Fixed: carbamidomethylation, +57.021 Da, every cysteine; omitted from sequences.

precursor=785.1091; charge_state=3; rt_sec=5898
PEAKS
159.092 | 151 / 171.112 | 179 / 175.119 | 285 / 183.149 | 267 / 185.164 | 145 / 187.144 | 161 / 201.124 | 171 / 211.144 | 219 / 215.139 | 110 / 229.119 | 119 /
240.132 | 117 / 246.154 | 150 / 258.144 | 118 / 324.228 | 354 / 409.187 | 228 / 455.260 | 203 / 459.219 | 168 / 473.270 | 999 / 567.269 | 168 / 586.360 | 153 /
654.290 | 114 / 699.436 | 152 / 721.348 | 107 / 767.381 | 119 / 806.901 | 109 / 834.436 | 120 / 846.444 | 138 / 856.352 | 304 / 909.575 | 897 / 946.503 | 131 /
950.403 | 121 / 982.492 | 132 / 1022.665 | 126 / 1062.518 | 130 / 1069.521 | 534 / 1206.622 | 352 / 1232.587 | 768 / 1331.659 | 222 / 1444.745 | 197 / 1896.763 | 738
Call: GILSTTGHSTNYVLPILLPTQK
P(correct): 0.90
Calculated monoisotopic mass: 2352.3053 Da
Error: +0.1 ppm
Share of listed intensity explained: 56%
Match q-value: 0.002
Observed mass: 2352.305 Da
Residues whose order the peaks leave open: G1-I2, L3-N11, P15-I16, P19-K22
Peak assignments:
  473.27 y(4)
  586.36 y(5)
  699.44 y(6)
  909.58 y(8)
  1022.67 y(9)
  171.11 b(2)
  1069.52 b(11)
  1232.59 b(12)
  1331.66 b(13)
  1444.75 b(14)
  258.14 y(2)-NH3
  455.26 y(4)-H2O
  183.15 internal-LP-CO
  201.12 internal-LS
  211.14 internal-LP
  324.23 internal-LPI

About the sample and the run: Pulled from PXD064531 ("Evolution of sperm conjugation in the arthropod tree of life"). Recorded for this sample: organism: Cuerna striata; material: spermatostyles (pooled from several males); extract: SDS-PAGE gel slice, in-gel tryptic digest; fraction: gel slice 2. Protein cleavage by trypsin. Analysis was carried out on Orbitrap Fusion Lumos.